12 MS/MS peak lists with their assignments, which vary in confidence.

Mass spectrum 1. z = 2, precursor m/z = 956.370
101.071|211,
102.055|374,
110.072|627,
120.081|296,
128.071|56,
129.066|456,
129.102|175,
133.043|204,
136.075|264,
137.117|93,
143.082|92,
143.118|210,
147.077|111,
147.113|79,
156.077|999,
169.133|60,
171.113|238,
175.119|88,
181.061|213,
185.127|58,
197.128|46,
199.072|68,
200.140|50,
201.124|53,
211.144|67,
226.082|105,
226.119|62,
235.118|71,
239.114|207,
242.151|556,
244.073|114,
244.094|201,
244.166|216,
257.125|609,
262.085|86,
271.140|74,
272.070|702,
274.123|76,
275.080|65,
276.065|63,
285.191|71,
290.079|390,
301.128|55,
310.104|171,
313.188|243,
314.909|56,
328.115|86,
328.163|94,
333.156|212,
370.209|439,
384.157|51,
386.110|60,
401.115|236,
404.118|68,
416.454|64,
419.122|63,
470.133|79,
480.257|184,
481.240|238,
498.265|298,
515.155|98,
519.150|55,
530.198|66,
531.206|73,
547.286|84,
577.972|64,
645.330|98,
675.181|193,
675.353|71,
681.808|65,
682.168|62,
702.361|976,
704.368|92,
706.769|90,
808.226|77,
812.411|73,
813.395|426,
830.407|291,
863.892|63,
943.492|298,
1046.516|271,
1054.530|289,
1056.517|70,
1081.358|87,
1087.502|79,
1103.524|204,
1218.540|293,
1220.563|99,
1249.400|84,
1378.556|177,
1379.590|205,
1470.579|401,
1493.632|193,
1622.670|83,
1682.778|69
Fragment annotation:
156.077: y1
257.125: y2
370.209: y3
498.265: y4
645.330: y5
702.361: y6
830.407: y7
943.492: y8
1103.524: y9
1218.540: y10
290.079: b2
419.122: b3
808.226: b6
1081.358: b8
239.114: y2-H2O
480.257: y4-H2O
481.240: y4-NH3
812.411: y7-H2O
813.395: y7-NH3
272.070: b2-H2O
401.115: b3-H2O
515.155: b4-H2O
675.181: b5-H2O
1249.400: b10-NH3
102.055: a1
262.085: a2
226.082: internal EN-H2O
242.151: internal LQ
244.094: internal EN
274.123: internal C[Carbamidomethyl]L
275.080: internal NC[Carbamidomethyl]
276.065: internal C[Carbamidomethyl]D
333.156: internal QGF
519.150: internal ENC[Carbamidomethyl]D
101.071: imm Q
110.072: imm H
120.081: imm F
133.043: imm C(cam)
Assignment: EC[Carbamidomethyl]ENC[Carbamidomethyl]DC[Carbamidomethyl]LQGFQLTH as its M+1 isotope (65%); or EC[Carbamidomethyl]EN[Deamidated]C[Carbamidomethyl]DC[Carbamidomethyl]LQGFQLTH (25%)
The 1 Da shift has two readings: isotope or deamidation.

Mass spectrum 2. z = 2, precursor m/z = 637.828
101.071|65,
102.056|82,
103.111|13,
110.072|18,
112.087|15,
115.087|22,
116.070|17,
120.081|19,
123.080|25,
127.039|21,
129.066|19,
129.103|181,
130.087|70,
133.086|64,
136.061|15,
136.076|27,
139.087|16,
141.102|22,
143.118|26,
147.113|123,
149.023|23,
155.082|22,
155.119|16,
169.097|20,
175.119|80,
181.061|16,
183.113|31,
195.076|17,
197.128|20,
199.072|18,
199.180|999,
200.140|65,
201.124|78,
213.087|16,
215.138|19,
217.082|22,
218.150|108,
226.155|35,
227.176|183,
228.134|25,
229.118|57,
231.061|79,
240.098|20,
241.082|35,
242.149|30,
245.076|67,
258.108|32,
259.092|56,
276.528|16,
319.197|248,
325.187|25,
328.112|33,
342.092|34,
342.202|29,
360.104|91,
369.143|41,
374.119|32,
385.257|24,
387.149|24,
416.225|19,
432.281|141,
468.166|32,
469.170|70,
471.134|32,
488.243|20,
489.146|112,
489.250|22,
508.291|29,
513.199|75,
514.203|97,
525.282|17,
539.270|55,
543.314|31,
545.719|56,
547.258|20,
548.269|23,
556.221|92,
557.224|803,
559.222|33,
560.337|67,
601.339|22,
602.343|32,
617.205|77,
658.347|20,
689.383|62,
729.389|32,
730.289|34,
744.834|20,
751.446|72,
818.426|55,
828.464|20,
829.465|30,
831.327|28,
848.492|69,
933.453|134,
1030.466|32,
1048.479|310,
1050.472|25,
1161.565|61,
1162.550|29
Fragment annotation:
147.113: y1
218.150: y2
319.197: y3
432.281: y4
560.337: y5
689.383: y6
818.426: y7
933.453: y8
1048.479: y9
1161.565: y10
227.176: b2
342.202: b3
129.103: y1-H2O
130.087: y1-NH3
200.140: y2-H2O
201.124: y2-NH3
543.314: y5-NH3
1030.466: y9-H2O
199.180: a2
197.128: internal LT-H2O
215.138: internal LT
217.082: internal DE-CO
229.118: internal LD
231.061: internal DD
240.098: internal EQ-H2O
241.082: internal EE-H2O
242.149: internal QL
245.076: internal DE
258.108: internal EQ
259.092: internal EE
342.092: internal DDE-H2O
360.104: internal DDE
369.143: internal EEQ-H2O
374.119: internal DEE
387.149: internal EEQ
489.146: internal DDEE
101.071: imm Q
102.056: imm E
Assignment: LLDDEEQLTAK (99%)
Modified residues: none

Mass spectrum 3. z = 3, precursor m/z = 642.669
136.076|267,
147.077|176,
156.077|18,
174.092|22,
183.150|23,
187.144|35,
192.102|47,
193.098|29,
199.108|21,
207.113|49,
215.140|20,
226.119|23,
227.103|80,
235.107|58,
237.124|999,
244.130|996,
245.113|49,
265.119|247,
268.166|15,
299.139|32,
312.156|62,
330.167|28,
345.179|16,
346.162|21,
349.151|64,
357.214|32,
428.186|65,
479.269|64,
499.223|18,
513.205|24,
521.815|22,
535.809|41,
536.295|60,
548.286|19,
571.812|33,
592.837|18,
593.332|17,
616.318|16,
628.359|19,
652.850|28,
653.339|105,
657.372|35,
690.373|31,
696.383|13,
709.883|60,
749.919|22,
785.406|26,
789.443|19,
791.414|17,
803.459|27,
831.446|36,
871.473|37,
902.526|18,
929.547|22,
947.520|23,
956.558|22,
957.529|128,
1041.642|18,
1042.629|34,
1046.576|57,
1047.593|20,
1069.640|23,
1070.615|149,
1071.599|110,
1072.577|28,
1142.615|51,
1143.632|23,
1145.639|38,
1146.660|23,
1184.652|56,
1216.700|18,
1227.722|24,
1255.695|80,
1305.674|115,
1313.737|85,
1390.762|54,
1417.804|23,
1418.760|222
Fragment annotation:
147.077: y1
244.130: y2
357.214: y3
791.414: y7
947.520: y8
1046.576: y9
1145.639: y10
1216.700: y11
1313.737: y12
657.372: y12^2+
749.919: y14^2+
831.446: y15^2+
265.119: b2
428.186: b3
499.223: b4
785.406: b14^2+
226.119: y2-H2O
227.103: y2-NH3
237.124: a2
207.113: internal YA-CO
235.107: internal YA
268.166: internal PAV
349.151: internal YAN
548.286: internal PHAQ[Deamidated]I
136.076: imm Y
Assignment: TYYANPAVVRPHAQ[Deamidated]IPQ (99%)
Modified residues: deamidation on Q14

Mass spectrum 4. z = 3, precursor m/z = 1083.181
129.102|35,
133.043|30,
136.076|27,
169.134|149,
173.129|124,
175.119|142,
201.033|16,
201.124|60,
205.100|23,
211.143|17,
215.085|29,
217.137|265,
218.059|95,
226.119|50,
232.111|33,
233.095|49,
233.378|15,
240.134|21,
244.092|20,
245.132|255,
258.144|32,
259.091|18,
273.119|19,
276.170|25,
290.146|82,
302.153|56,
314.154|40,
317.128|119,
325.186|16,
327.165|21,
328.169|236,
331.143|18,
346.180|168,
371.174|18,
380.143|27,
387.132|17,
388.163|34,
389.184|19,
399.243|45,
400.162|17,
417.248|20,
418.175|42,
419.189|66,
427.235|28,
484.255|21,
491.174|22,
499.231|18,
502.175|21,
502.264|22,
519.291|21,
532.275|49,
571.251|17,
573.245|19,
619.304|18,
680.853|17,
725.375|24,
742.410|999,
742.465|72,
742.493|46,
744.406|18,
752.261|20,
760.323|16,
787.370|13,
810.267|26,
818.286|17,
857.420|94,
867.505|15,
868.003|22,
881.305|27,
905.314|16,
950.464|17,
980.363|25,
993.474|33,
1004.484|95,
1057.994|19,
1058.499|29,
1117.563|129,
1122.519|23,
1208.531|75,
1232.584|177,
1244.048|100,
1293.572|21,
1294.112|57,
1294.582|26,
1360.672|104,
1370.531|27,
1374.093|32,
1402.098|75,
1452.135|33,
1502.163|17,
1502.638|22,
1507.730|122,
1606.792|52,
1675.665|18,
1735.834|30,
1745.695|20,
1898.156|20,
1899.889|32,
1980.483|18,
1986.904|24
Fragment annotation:
175.119: y1
290.146: y2
419.189: y3
532.275: y4
742.410: y6
680.853: y11^2+
245.132: b2
346.180: b3
1122.519: b20^2+
273.119: y2-NH3
328.169: b3-H2O
427.235: b4-H2O
484.255: b5-H2O
1293.572: b23-NH3^2+
217.137: a2
173.129: internal TV-CO
201.124: internal TV
205.100: internal MT-CO
211.143: internal PI
215.085: internal MT-H2O
218.059: internal GC[Carbamidomethyl]
233.095: internal MT
240.134: internal TVG-H2O
244.092: internal AGD
258.144: internal TVG
259.091: internal EE
276.170: internal FK
317.128: internal VGC[Carbamidomethyl]
331.143: internal C[Carbamidomethyl]VA
380.143: internal ESY
388.163: internal GC[Carbamidomethyl]VA
389.184: internal MTVG
418.175: internal TVGC[Carbamidomethyl]
133.043: imm C(cam)
136.076: imm Y
Assignment: IMTVGC[Carbamidomethyl]VAGDEESYEVFKDLFDPIIEDR (90%)
Modified residues: carbamidomethylation on C6

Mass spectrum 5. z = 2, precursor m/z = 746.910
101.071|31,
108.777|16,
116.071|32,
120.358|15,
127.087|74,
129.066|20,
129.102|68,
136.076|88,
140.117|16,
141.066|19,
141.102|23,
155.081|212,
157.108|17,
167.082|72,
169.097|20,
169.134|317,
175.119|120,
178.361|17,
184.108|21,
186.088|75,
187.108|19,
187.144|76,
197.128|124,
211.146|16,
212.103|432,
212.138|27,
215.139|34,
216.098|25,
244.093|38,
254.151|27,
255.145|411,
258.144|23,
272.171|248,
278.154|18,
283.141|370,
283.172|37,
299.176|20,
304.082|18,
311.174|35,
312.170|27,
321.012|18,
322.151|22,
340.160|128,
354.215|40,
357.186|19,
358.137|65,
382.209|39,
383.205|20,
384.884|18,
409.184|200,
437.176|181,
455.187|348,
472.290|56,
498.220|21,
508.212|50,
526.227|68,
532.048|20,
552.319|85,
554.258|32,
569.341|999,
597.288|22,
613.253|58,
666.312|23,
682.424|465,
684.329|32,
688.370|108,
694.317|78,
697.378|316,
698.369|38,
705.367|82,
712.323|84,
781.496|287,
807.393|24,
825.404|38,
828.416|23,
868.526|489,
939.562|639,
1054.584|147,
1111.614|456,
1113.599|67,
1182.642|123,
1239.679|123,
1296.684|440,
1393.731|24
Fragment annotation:
175.119: y1
272.171: y2
472.290: y4
569.341: y5
682.424: y6
781.496: y7
868.526: y8
939.562: y9
1054.584: y10
1111.614: y11
1182.642: y12
1239.679: y13
1296.684: y14
1393.731: y15
697.378: y15^2+
197.128: b2
254.151: b3
311.174: b4
382.209: b5
554.258: b7
712.323: b9
157.108: y1-H2O
255.145: y2-NH3
552.319: y5-NH3
688.370: y15-H2O^2+
694.317: b9-H2O
169.134: a2
354.215: a5
684.329: a9
101.071: internal GA-CO
127.087: internal PG-CO
129.066: internal GA
155.081: internal PG
169.097: internal SV-H2O
186.088: internal GGA
187.108: internal SV
211.146: internal LP
212.103: internal PGG
244.093: internal AGD
258.144: internal ASV
283.141: internal PGGA
340.160: internal PGGAG
455.187: internal PGGAGD
Assignment: VPGGAGDASVLPSLPR (99%)
Modified residues: none

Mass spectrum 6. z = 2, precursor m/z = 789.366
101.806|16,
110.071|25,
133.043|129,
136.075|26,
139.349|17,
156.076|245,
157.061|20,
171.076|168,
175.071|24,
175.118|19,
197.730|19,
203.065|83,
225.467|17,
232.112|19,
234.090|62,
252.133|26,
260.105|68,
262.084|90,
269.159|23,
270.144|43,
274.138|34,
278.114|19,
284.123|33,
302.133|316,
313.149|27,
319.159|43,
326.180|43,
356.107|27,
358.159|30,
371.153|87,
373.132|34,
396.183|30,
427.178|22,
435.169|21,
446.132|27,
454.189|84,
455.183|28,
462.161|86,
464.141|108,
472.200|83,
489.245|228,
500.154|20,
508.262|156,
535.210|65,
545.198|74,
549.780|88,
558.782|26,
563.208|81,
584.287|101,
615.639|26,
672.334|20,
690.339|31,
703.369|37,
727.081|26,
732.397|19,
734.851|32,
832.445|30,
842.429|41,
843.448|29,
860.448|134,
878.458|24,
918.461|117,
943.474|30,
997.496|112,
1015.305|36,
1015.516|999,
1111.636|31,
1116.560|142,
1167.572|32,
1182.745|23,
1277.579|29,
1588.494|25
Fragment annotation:
156.076: y1
269.159: y2
326.180: y3
489.245: y4
703.369: y6
918.461: y9
1015.516: y10
508.262: y10^2+
1116.560: y11
558.782: y11^2+
203.065: b2
302.133: b3
462.161: b4
563.208: b5
997.496: y10-H2O
549.780: y11-H2O^2+
284.123: b3-H2O
545.198: b5-H2O
175.071: a2
274.138: a3
232.112: internal VC[Carbamidomethyl]-CO
234.090: internal C[Carbamidomethyl]T-CO
260.105: internal VC[Carbamidomethyl]
262.084: internal C[Carbamidomethyl]T
313.149: internal TPGG
110.071: imm H
133.043: imm C(cam)
136.075: imm Y
Assignment: SDVC[Carbamidomethyl]TPGGTTIYGLH (99%)
Modified residues: carbamidomethylation on C4

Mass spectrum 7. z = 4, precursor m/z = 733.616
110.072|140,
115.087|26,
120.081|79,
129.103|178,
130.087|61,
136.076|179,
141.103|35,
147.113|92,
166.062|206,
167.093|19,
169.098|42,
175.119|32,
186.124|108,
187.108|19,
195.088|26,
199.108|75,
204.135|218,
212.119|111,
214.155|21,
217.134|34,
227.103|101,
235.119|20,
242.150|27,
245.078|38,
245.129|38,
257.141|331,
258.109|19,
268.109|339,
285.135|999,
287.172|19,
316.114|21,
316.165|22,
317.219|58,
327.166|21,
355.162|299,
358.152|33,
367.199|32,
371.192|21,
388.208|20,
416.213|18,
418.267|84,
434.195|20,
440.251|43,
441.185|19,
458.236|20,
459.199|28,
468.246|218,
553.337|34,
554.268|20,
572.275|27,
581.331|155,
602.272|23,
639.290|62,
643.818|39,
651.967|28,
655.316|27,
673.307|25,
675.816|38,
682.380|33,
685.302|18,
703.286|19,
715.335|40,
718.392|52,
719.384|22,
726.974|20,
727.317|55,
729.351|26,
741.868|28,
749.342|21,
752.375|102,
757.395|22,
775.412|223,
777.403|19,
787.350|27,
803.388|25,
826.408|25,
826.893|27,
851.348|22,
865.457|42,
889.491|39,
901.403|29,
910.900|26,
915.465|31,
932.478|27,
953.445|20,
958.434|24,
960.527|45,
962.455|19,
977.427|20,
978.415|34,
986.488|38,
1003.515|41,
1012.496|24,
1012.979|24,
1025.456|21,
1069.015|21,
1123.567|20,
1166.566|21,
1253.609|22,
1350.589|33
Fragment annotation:
147.113: y1
204.135: y2
317.219: y3
418.267: y4
581.331: y5
718.392: y6
775.412: y7
388.208: y7^2+
285.135: b2
639.290: b5
752.375: b6
865.457: b7
129.103: y1-H2O
130.087: y1-NH3
186.124: y2-H2O
187.108: y2-NH3
757.395: y7-H2O
257.141: a2
167.093: internal GH-CO
195.088: internal GH
199.108: internal PE-CO
214.155: internal QL-CO
227.103: internal PE
235.119: internal HP
242.150: internal QL
245.078: internal ED
258.109: internal EQ
287.172: internal TGK
316.114: internal EDA
355.162: internal PEQ
358.152: internal GHY
371.192: internal EQL
416.213: internal TGKE
459.199: internal GHYT
468.246: internal PEQL
682.380: internal PEQLIT
110.072: imm H
120.081: imm F
136.076: imm Y
Assignment: FHPEQLITGKEDAAN[Deamidated]NYARGHYTIGK (65%); or FHPEQLITGKEDAANN[Deamidated]YARGHYTIGK (30%)
Localization is not certain.

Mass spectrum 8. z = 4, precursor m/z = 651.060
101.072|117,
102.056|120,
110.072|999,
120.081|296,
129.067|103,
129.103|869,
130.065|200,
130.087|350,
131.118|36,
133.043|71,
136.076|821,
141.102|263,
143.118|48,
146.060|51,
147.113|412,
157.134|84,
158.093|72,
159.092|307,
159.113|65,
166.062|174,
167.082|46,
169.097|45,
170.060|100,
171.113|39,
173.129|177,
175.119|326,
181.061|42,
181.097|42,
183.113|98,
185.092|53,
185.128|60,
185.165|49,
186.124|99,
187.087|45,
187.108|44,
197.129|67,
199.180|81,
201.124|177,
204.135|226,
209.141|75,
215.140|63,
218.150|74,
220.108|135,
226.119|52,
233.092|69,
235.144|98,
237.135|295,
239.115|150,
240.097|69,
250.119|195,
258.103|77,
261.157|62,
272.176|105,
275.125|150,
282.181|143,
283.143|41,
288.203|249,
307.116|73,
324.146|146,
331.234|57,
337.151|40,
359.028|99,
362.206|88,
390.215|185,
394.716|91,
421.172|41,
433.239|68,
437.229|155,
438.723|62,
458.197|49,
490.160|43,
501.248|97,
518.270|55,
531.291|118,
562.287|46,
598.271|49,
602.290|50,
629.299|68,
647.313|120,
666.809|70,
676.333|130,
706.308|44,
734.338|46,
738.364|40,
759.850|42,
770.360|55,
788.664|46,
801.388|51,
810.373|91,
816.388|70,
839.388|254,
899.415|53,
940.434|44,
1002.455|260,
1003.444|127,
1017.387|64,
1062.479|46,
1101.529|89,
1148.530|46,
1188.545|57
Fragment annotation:
147.113: y1
204.135: y2
261.157: y3
362.206: y4
433.239: y5
562.287: y6
676.333: y7
839.388: y8
1002.455: y9
1101.529: y10
1188.545: y11
129.103: y1-H2O
130.087: y1-NH3
186.124: y2-H2O
187.108: y2-NH3
101.072: imm Q
102.056: imm E
110.072: imm H
136.076: imm Y
Assignment: YHGDSDLQLDRISVYYNEATGGK (99%)
Modified residues: none

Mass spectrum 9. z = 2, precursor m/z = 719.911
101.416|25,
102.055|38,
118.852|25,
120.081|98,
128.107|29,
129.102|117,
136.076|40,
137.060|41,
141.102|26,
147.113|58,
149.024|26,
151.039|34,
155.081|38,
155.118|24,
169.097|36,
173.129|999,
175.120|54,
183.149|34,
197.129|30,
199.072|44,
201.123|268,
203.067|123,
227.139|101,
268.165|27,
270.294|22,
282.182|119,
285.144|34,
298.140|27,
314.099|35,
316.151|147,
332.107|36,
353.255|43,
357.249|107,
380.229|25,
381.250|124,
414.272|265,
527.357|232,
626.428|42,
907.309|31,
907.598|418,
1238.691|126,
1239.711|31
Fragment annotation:
147.113: y1
357.249: y3
414.272: y4
527.357: y5
626.428: y6
907.598: y9
1238.691: y12
201.123: b2
316.151: b3
129.102: y1-H2O
298.140: b3-H2O
173.129: a2
141.102: internal PA-CO
155.081: internal GP
169.097: internal PA
203.067: internal DS
268.165: internal LGP
282.182: internal PAL
314.099: internal DSE-H2O
332.107: internal DSE
381.250: internal PALV
102.055: imm E
Assignment: SIDSEPALVLGPLK (99%)
Modified residues: none

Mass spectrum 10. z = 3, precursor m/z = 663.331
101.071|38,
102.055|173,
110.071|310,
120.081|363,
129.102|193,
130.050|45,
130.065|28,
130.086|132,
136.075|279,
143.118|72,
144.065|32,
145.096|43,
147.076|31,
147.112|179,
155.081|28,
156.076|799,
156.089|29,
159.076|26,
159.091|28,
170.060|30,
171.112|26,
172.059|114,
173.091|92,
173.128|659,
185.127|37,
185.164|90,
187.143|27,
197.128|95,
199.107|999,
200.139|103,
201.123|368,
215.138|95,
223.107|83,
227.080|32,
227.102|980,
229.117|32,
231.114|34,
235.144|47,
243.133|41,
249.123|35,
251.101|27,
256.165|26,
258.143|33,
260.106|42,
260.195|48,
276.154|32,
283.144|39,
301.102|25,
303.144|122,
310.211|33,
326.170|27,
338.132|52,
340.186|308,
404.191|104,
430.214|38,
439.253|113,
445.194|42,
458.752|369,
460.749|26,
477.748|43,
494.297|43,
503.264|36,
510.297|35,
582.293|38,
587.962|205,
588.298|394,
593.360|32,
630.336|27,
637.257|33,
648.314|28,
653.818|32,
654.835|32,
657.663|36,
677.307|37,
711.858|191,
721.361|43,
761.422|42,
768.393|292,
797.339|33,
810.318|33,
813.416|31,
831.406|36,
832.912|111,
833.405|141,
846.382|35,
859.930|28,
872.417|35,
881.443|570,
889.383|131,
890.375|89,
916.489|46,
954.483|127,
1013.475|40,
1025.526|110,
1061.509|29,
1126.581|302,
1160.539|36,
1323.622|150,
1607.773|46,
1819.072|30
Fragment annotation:
156.076: y1
303.144: y2
404.191: y3
503.264: y4
916.489: y8
458.752: y8^2+
1323.622: y11
711.858: y12^2+
768.393: y13^2+
832.912: y14^2+
881.443: y15^2+
587.962: y15^3+
227.102: b2
243.133: y4-H2O^2+
199.107: a2
657.663: prec-NH3^3+
173.128: internal VT-CO
201.123: internal VT
229.117: internal DL
231.114: internal TF-H2O
249.123: internal TF
340.186: internal PEL
439.253: internal PELV
102.055: imm E
110.071: imm H
120.081: imm F
136.075: imm Y
588.298: y15^3+ isotope
Assignment: PEPELVYEDLRGSVTFH (99%)
Modified residues: none

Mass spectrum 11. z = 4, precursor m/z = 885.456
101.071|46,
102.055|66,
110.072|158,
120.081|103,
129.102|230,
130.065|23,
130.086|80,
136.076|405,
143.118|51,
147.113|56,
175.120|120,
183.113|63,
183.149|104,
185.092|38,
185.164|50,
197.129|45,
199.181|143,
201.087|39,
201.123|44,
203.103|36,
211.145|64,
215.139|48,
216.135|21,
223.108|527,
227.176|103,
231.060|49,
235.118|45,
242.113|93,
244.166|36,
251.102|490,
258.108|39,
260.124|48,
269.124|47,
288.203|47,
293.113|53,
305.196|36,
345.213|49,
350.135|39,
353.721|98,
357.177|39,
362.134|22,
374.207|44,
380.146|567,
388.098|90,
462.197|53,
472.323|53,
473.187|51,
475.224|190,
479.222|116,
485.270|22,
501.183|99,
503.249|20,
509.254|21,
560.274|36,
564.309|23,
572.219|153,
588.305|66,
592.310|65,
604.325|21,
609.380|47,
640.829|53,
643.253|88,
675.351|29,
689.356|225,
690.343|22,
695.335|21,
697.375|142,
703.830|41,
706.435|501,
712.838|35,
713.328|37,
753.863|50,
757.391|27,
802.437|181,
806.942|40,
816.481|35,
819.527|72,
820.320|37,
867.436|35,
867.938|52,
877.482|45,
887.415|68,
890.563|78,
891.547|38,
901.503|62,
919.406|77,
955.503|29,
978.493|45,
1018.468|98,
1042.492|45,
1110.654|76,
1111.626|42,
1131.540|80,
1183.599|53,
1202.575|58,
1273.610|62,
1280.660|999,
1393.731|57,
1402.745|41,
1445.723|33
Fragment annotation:
175.120: y1
288.203: y2
472.323: y4
609.380: y5
305.196: y5^2+
706.435: y6
353.721: y6^2+
819.527: y7
890.563: y8
1110.654: y10
1402.745: y12
806.942: y14^2+
223.108: b4^2+
345.213: y6-NH3^2+
242.113: internal TTG-H2O
260.124: internal TTG
350.135: internal YEG
374.207: internal PIY
503.249: internal PIYE
560.274: internal PIYEG
102.055: imm E
110.072: imm H
136.076: imm Y
Assignment: [Carbamyl]-SGRTTGIVMDSGDGVTHIVPIYEGYALPHAILR (90%)
Modified residues: carbamylation on the N-terminus

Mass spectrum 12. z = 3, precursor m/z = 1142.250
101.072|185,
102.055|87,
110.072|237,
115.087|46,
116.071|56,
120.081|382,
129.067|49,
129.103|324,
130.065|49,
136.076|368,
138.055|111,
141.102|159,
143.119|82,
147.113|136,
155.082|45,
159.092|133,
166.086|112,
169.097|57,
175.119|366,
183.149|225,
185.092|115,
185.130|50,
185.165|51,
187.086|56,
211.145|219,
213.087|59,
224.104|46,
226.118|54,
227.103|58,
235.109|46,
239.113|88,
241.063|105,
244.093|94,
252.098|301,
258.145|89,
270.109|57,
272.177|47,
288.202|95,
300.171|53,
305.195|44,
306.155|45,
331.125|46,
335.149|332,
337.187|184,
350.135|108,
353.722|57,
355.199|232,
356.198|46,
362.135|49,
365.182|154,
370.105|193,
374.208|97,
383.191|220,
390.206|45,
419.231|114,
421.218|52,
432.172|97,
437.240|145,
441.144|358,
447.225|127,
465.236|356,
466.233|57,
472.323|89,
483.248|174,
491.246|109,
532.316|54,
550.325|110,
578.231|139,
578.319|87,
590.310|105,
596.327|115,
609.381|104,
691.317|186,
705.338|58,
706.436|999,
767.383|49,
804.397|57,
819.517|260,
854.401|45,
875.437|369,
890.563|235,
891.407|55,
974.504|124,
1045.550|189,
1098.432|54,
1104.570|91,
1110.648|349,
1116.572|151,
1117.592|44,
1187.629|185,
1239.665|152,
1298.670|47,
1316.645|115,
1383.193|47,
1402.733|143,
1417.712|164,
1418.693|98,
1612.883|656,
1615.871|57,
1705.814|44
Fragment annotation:
175.119: y1
288.202: y2
472.323: y4
609.381: y5
305.195: y5^2+
706.436: y6
353.722: y6^2+
819.517: y7
890.563: y8
1110.648: y10
1239.665: y11
1402.733: y12
1612.883: y14
1187.629: y22-NH3^2+
465.236: b9-H2O^2+
258.145: internal GVT
306.155: internal PHA
350.135: internal YEG
362.135: internal VM[Oxidation]D
374.208: internal PIY
102.055: imm E
110.072: imm H
136.076: imm Y
Assignment: GRTTGIVM[Oxidation]DSGDGVTHIVPIYEGYALPHAILR (90%)
Modified residues: oxidation on M8

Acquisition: The sample was obtained from Homo sapiens. How were the ions fragmented? By HCD.